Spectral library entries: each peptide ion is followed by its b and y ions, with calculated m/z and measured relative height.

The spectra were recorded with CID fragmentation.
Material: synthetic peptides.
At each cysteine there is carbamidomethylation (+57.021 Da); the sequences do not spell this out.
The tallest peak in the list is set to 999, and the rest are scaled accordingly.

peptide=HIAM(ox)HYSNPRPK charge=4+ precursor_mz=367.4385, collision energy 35
244.166 250 y2
249.163 250 y4++
251.150 250 b2
303.644 500 b5++
322.187 125 b3
333.510 250 y8+++
349.701 624 y6++
356.496 125 b9+++
385.176 500 b6++
400.267 125 y3
406.201 500 y10+++
408.529 874 b10+++
428.692 125 b7++
431.233 999 y7++
440.880 375 b11+++
443.896 500 y11+++
469.223 125 b4
485.714 375 b8++
497.319 375 y4
499.762 250 y8++

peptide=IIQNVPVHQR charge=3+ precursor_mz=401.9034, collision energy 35
175.119 10 y1
227.175 130 b2
318.682 60 y5++
355.234 20 b3
368.217 10 y6++
425.238 80 y7++
489.267 999 y8++
545.809 200 y9++
636.358 50 y5

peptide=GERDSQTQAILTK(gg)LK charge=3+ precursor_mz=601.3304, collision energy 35
229.603 30 b4++
260.197 110 y2
343.172 40 b3
358.737 30 y5++
387.672 50 b7++
415.279 90 y6++
450.797 70 y7++
451.702 130 b8++
458.199 70 b4
487.220 440 b9++
502.335 320 y3
514.827 70 y8++
543.762 559 b10++
545.231 100 b5
565.351 130 y9++
650.828 160 b12++
673.290 180 b6
716.466 999 y5
730.409 20 y12++
771.897 230 b13++
774.338 80 b7
808.460 30 y13++
828.439 280 b14++
829.551 390 y6
900.588 310 y7
902.396 120 b8
973.433 170 b9
1028.646 20 y8
1086.517 90 b10
1199.601 30 b11
1300.649 10 b12

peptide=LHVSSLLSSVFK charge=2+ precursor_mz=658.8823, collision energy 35
251.150 500 b2
294.181 30 y2
350.219 340 b3
393.250 20 y3
419.245 20 b8++
437.251 40 b4
480.282 70 y4
524.283 40 b5
567.314 120 y5
602.340 470 y11++
637.367 70 b6
680.398 120 y6
750.451 90 b7
793.482 70 y7
837.483 50 b8
880.514 130 y8
924.515 10 b9
967.546 749 y9
1023.583 30 b10
1066.614 999 y10
1170.652 30 b11

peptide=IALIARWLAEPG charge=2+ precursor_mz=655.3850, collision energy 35
298.213 30 b3
302.135 80 y3
373.172 60 y4
411.297 30 b4
469.303 20 b8++
482.334 30 b5
486.256 20 y5
504.821 20 b9++
563.324 20 y10++
569.343 140 b10++
598.843 40 y11++
617.869 40 b11++
638.435 110 b6
672.335 30 y6
824.514 40 b7
828.436 40 y7
899.473 60 y8
937.598 350 b8
1008.635 330 b9
1012.557 20 y9
1125.641 10 y10
1137.678 999 b10

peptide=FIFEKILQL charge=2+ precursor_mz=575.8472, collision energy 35
260.160 100 y2
261.160 330 b2
373.245 50 y3
408.228 50 b3
445.771 130 y7++
446.271 40 b7++
486.329 30 y4
502.313 60 y8++
510.300 490 b8++
537.271 70 b4
614.424 80 y5
665.366 60 b5
743.466 130 y6
778.450 100 b6
890.535 999 y7
891.534 739 b7
1019.592 110 b8

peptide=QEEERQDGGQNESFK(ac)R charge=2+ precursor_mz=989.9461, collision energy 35
492.293 10 y3
579.325 130 y4
654.302 10 y11++
672.295 20 b5
708.367 20 y5
732.353 160 y12++
796.874 270 y13++
800.353 30 b6
817.838 10 b14++
822.410 20 y6
861.396 100 y14++
902.890 10 b15++
915.380 400 b7
925.917 30 y15++
950.469 60 y7
972.402 599 b8
1007.490 10 y8
1064.512 999 y9
1157.482 10 b10
1179.539 60 y10
1307.597 30 y11
1400.567 50 b12
1634.668 10 b14
1804.773 20 b15

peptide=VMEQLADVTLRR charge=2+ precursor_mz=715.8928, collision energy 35
231.116 20 b2
331.220 20 y2
360.159 40 b3
380.227 10 y6++
415.746 10 y7++
444.304 10 y3
472.288 50 y8++
488.217 150 b4
536.317 320 y9++
545.352 30 y4
601.301 140 b5
628.837 40 b11++
644.420 999 y5
666.359 70 y11++
672.339 100 b6
759.447 70 y6
787.365 270 b7
830.484 60 y7
886.434 20 b8
943.568 30 y8
1256.667 190 b11

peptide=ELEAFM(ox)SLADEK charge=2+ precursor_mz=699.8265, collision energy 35
243.134 53 b2
276.155 355 y2
372.177 79 b3
391.182 920 y3
405.189 26 y7++
443.214 53 b4
462.219 789 y4
478.723 92 y8++
514.242 131 y9++
575.304 276 y5
578.763 329 y10++
590.282 118 b5
635.305 223 y11++
662.336 999 y6
737.317 171 b6
809.371 907 y7
824.349 145 b7
937.434 237 b8
956.439 933 y8
1008.471 500 b9
1027.476 539 y9
1123.498 197 b10
1156.519 263 y10
1252.540 171 b11
1269.603 26 y11

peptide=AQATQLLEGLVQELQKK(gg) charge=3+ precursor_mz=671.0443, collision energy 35
200.103 30 b2
261.156 20 y1
271.140 20 b3
389.251 20 y2
444.251 10 y6++
500.246 20 b5
517.309 20 y3
578.838 20 y9++
613.330 10 b6
630.393 20 y4
643.359 30 y10++
699.901 30 y11++
756.443 50 y12++
759.436 20 y5
820.473 40 y13++
855.457 20 b8
870.996 100 y14++
887.495 20 y6
906.515 999 y15++

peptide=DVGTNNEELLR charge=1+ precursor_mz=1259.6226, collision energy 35
401.287 20 y3
530.330 50 y4
659.372 10 y5
773.415 20 y6
887.458 20 y7
988.506 20 y8
1045.527 40 y9
1144.596 999 y10

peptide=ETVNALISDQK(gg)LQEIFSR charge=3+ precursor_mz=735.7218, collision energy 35
262.151 110 y2
330.166 10 b3
390.206 50 y6++
409.219 490 y3
444.209 20 b4
446.748 90 y7++
515.246 40 b5
522.303 370 y4
567.817 140 y8++
628.330 40 b6
631.846 210 y9++
651.346 509 y5
657.338 40 b11++
689.360 450 y10++
713.880 10 b12++
741.414 30 b7
777.910 20 b13++
779.405 599 y6
789.418 999 y12++
828.446 40 b8
842.431 60 b14++
845.960 789 y13++
881.478 240 y14++
892.489 300 y7
898.973 50 b15++
938.500 300 y15++
943.473 100 b9
972.507 30 b16++
988.034 400 y16++
1016.023 20 b17++
1038.558 30 y17++
1071.532 30 b10
1134.627 40 y8

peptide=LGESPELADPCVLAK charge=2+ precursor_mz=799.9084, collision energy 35
300.155 20 b3
331.234 60 y3
387.187 90 b4
430.302 20 y4
484.240 20 b5
590.333 20 y5
606.818 470 y11++
613.283 80 b6
650.334 140 y12++
687.386 999 y6
714.856 20 y13++
726.367 140 b7
743.366 120 y14++
802.413 40 y7
873.450 519 y8
912.431 330 b9
986.534 220 y9
1115.577 70 y10
1169.514 10 b11
1212.629 619 y11
1268.583 70 b12
1299.661 80 y12
1381.667 50 b13
1452.704 40 b14

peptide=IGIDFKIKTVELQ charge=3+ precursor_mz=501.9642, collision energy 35
147.076 40 y1
171.113 40 b2
260.160 50 y2
284.197 30 b3
389.203 30 y3
394.239 20 b7++
399.224 170 b4
415.753 20 y7++
458.287 100 b8++
479.800 130 y8++
488.271 60 y4
546.292 30 b5
553.334 200 y9++
558.345 60 b10++
589.319 20 y5
610.848 140 y10++
622.866 180 b11++
667.390 280 y11++
674.387 50 b6
679.408 999 b12++
695.901 689 y12++
717.414 20 y6
787.471 20 b7
830.498 10 y7